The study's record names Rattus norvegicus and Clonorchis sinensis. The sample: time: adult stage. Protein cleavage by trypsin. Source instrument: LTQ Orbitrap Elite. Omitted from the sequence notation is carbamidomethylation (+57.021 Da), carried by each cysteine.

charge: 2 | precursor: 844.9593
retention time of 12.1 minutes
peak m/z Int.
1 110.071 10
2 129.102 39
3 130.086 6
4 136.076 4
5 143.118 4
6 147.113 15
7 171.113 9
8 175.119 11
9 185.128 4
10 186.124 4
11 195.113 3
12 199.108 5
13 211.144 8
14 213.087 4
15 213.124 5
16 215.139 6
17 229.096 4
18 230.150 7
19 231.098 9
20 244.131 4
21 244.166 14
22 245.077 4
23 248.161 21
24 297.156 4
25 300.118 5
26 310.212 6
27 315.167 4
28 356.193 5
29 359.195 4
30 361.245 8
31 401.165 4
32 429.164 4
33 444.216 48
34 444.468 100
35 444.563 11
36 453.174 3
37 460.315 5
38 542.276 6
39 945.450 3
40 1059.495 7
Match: KTELTEENNVAVLTK, probability 0.99
Formula: C72H125N19O27
Calculated mass: 1687.8992 Da
Intensity explained: 28%
Termini: one end was not made by the enzyme
Residues the ladder does not order: K1-T2, L4-N8, V10-A11
Fragment annotation:
129.10,y1-18
130.09,y1-17
147.11,y1
213.12,b2-17
230.15,b2
248.16,y2
359.20,b3
361.25,y3
460.32,y4
945.45,b8
1059.50,b9